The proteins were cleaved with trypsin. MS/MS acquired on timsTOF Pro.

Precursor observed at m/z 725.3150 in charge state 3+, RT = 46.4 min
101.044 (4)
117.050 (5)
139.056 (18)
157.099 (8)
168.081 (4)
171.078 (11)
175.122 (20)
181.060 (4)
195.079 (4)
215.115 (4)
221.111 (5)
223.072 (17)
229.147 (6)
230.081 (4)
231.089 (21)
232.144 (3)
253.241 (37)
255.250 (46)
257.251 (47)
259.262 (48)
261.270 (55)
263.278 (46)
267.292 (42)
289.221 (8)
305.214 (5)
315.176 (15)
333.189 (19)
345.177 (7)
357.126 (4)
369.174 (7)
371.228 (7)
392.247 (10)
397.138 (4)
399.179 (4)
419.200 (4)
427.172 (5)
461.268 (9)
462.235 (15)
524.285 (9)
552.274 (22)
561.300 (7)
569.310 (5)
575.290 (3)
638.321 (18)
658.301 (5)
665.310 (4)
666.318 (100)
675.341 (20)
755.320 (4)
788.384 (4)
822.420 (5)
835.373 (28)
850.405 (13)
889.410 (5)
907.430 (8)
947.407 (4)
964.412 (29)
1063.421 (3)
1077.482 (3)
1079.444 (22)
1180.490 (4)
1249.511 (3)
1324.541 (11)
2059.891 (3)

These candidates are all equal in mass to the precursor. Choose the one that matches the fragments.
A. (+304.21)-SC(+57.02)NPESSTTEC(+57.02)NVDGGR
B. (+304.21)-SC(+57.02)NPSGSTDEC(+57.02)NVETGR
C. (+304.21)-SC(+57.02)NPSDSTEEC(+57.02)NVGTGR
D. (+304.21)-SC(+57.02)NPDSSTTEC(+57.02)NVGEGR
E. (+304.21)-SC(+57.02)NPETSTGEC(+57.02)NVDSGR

(+304.21)-SC(+57.02)NPSGSTDEC(+57.02)NVETGR, option B.

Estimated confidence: 0.99
Peak labels: y1 = 175.12; y2 = 232.14; y3 = 333.19; y4 = 462.24; y5 = 561.30; y6 = 675.34; y7 = 835.37; y8 = 964.41; y9 = 1079.44; y10 = 1180.49; y12 = 1324.54; b1 = 392.25; b2 = 552.27; b3 = 666.32; b5 = 850.41; b6 = 907.43; y2-NH3 = 215.12; y3-H2O = 315.18; y11-H2O = 1249.51; b6-H2O = 889.41; b8-H2O = 1077.48; a2 = 524.29; a3 = 638.32; intact tag = 305.21